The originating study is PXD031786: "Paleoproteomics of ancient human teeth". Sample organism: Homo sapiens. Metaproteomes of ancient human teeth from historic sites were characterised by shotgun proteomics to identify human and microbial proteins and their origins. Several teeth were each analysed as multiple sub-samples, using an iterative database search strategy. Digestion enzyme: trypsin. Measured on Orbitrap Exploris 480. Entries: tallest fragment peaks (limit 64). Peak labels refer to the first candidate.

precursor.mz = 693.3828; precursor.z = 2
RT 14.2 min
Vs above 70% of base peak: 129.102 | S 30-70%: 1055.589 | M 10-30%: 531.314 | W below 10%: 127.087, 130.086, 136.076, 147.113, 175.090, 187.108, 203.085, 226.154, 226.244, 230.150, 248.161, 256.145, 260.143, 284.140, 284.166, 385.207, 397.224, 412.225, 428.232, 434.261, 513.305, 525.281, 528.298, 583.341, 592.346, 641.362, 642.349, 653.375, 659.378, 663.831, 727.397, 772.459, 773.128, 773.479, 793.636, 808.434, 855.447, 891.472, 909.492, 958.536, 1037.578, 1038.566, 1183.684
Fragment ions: y1-H2O = 129.10; y8 = 1055.59; y4 = 531.31; y6 = 772.46; y8^2 = 528.30; y9^2 = 592.35; a2 = 175.09; int(PW) = 284.14; y5-NH3 = 642.35; int(PWIQ) = 525.28; y7 = 958.54; int(MK) = 260.14; y2 = 248.16; int(PWI) = 397.22; y5-H2O = 641.36; y5 = 659.38; int(PW-CO) = 256.15; y8-H2O = 1037.58; y1 = 147.11; y4-H2O = 513.31; b7 = 855.45; b4 = 428.23; b2 = 203.09; y9 = 1183.68; y9-H2O^2 = 583.34; int(PK(+58.01)T) = 385.21; y8-NH3 = 1038.57; y3 = 434.26; int(PWIQPK(+58.01)) = 808.43; y1-NH3 = 130.09; b6 = 727.40; int(KP) = 226.15; y2-H2O = 230.15
Peptide matches:
#1 AMKPWIQPK(+58.01)TK (75%)